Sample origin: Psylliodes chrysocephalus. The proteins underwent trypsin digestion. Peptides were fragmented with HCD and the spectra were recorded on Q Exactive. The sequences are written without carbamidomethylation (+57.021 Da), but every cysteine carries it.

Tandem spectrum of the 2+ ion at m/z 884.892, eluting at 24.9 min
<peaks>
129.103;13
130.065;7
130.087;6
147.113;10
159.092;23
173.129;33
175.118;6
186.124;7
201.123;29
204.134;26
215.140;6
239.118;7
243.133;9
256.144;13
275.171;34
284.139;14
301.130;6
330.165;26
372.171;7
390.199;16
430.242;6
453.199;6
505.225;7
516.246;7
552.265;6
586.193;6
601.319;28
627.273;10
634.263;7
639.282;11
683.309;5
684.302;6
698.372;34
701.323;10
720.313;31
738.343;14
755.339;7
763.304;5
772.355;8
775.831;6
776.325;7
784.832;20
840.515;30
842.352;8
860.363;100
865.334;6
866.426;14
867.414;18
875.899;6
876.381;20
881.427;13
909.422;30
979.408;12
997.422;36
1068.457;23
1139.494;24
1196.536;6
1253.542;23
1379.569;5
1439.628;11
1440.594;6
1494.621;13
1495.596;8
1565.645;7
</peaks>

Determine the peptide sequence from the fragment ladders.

With m/z 884.892 and charge 2+, the precursor has a neutral mass of 1767.769 Da.

We read the y series from the C-terminus, starting from water plus a proton (19.018):
y1 147.113: +128.095 = K
y2 204.134: +57.021 = G
y3 275.171: +71.037 = A
y4 390.199: +115.028 = D
y5 505.225: +115.026 = D
y6 634.263: +129.038 = E
y7 763.304: +129.041 = E
y8 860.363: +97.059 = P
y9 997.422: +137.059 = H
y10 1068.457: +71.035 = A
y11 1139.494: +71.037 = A
y12 1253.542: +114.048 = N
y13 1439.628: +186.086 = W
Between the last y ion and the whole peptide (MH+): 329.15 = an unassigned stretch

b ladder from the N-terminus, baseline proton = 1.007:
b2 201.123: +200.116 = maybe L/I + S, or T + V; order not shown
b3 330.165: +129.042 = E
b4 516.246: +186.081 = W
b6 701.323: +185.077 = maybe A + N, or G + Q; order not shown
b7 772.355: +71.032 = A
b8 909.422: +137.067 = H
b ion 1494.621: +585.199 = an unassigned stretch
b ion 1565.645: +71.024 = A
MH+ less water exceeds the last b ion by 185.12, corresponding to maybe G + K; order not shown

Combined: (200.116 Da)EWNAAHPEEDDAGK. These steps give only the mass of each gap.

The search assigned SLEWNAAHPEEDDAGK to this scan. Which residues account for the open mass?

200.116: SL, 200.116 by calculation
The peptide's calculated mass is 1767.770 Da.

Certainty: 99%
Assignments: y1-H2O (129.103); y1-NH3 (130.087); y1 (147.113); imm W (159.092); a2 (173.129); y2-H2O (186.124); b2 (201.123); y2 (204.134); int LE-CO (215.140); int LE (243.133); y3 (275.171); int WN (301.130); b3 (330.165); y4 (390.199); y5 (505.225); b4 (516.246); y12++ (627.273); y6 (634.263); b6-H2O (683.309); b6-NH3 (684.302); b6 (701.323); y13++ (720.313); b7-NH3 (755.339); y7 (763.304); b7 (772.355); y14-H2O++ (775.831); y14-NH3++ (776.325); y14++ (784.832); y8-H2O (842.352); y8 (860.363); precursor-NH3++ (876.381); a8 (881.427); b8 (909.422); y9-H2O (979.408); y9 (997.422); y10 (1068.457); y11 (1139.494); y12 (1253.542); y13 (1439.628); b13 (1494.621); b14 (1565.645)